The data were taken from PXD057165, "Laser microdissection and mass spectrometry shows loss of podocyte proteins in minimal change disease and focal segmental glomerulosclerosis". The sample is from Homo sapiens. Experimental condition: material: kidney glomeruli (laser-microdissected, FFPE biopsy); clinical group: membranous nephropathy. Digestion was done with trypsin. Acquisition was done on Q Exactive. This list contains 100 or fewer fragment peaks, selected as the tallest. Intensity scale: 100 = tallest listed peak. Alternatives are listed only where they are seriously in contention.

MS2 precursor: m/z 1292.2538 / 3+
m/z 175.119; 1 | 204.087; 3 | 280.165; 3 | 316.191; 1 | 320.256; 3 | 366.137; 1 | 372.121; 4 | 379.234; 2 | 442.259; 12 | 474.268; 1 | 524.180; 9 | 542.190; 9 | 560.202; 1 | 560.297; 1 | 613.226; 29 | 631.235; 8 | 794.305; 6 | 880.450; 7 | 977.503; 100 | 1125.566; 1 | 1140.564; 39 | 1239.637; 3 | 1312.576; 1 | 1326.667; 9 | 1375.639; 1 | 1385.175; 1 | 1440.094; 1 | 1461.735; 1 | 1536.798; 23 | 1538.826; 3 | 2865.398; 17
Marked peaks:
m/z 175.119: y1+
m/z 372.121: b3+
m/z 542.190: b5-H2O+
m/z 560.202: b5+
m/z 613.226: b6-H2O+
m/z 631.235: b6+
m/z 794.305: b7+
m/z 880.450: y8+
m/z 977.503: y9+
m/z 1140.564: y10+
m/z 1239.637: y11+
m/z 1326.667: y12+
m/z 1536.798: y14+
Putative peptide: C(pyrocam)VESTAYC(cam)GPPPSINNGDTTSFPLSVYPPGSTVTYR - low, 40%
Measured neutral mass: 3873.740 Da